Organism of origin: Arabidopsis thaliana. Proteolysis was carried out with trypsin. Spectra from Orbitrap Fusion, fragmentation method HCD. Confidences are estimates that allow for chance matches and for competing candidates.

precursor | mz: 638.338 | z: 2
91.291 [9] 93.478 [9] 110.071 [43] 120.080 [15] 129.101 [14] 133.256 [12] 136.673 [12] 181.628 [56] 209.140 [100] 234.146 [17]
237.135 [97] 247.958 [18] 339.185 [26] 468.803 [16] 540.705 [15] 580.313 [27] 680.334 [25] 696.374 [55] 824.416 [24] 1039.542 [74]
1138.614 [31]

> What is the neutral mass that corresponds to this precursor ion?
From (m/z − 1.00728) × 2 we get 1274.661 Da.

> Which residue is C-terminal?
Lysine, written K.

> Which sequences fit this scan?
HVTELPFFASK
Certainty: 0.99

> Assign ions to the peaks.
110.07 [immonium H] | 120.08 [immonium F] | 129.10 [y1-18] | 209.14 [a2] | 234.15 [y2] | 237.14 [b2] | 339.19 [b6(2+)] | 580.31 [b5] | 696.37 [y6] | 824.42 [b7] | 1039.54 [y9] | 1138.61 [y10]

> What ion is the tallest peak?
The ion at m/z 209.140 is a2, corresponding to the first 2 residues (HV), charge 1+, minus CO.

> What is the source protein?
Malate dehydrogenase 1, peroxisomal (PMDH1, O82399), residues 299 to 309 (other genes whose proteins hold it: 1).

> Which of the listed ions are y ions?
y2, y6, y9 and y10.